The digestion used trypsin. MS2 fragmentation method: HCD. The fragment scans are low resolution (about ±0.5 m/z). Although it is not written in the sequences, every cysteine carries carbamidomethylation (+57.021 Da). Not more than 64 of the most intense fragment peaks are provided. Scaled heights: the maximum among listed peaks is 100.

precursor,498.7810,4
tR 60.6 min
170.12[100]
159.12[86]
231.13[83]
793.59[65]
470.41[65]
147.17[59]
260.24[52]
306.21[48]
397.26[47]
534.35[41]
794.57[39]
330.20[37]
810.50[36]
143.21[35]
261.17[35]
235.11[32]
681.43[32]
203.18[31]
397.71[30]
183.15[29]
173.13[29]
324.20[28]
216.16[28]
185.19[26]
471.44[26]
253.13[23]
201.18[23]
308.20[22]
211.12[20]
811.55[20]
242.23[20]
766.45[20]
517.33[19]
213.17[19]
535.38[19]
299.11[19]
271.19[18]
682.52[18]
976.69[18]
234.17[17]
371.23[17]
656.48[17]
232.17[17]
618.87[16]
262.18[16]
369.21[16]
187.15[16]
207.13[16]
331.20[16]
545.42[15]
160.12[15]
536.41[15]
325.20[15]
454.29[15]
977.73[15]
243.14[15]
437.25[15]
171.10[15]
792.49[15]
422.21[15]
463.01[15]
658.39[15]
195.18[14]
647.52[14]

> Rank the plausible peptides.
1. IKEGETVTEVIHGEPIIK (99%)

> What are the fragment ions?
| m/z | ion |
|---|---|
| 147.17 | y1 |
| 260.24 | y2 |
| 187.15 | y3^2+ |
| 470.41 | y4 |
| 656.48 | y6 |
| 793.59 | y7 |
| 397.26 | y7^2+ |
| 242.23 | b2 |
| 371.23 | b3 |
| 658.39 | b6 |
| 810.50 | b15^2+ |
| 471.44 | y4 isotope |
| 794.57 | y7 isotope |